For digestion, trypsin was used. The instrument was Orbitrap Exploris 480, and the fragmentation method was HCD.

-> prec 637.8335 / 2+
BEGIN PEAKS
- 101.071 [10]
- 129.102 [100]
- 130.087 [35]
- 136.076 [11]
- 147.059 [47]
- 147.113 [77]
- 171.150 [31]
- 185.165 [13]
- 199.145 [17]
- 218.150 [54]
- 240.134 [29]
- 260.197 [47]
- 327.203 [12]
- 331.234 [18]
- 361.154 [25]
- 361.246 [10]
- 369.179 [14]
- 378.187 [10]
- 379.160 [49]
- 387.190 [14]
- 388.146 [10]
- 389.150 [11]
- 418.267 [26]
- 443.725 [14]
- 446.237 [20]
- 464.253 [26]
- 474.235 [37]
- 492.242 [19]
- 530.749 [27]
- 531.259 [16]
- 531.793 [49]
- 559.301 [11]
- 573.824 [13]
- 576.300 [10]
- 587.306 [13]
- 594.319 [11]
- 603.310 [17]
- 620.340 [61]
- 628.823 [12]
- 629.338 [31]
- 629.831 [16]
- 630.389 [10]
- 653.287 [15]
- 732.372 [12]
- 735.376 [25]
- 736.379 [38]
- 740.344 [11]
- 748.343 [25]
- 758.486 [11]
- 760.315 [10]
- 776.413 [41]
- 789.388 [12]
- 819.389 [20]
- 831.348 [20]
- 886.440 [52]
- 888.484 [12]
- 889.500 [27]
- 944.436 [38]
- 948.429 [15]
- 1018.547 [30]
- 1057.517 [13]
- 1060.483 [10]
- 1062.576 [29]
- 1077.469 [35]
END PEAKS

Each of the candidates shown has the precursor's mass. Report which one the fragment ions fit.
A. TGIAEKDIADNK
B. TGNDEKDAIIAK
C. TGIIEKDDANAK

Final answer: B, TGNDEKDAIIAK. The counts of b and y ions that match are 2 for A, 11 for B and 4 for C.

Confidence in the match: very high
Assignments: {"147.113": "y1", "218.150": "y2", "331.234": "y3", "630.389": "y6", "758.486": "y7", "587.306": "y11 2+", "388.146": "b4", "760.315": "b7", "831.348": "b8", "944.436": "b9", "1057.517": "b10", "129.102": "y1-H2O", "130.087": "y1-NH3", "628.823": "precursor-H2O 2+"}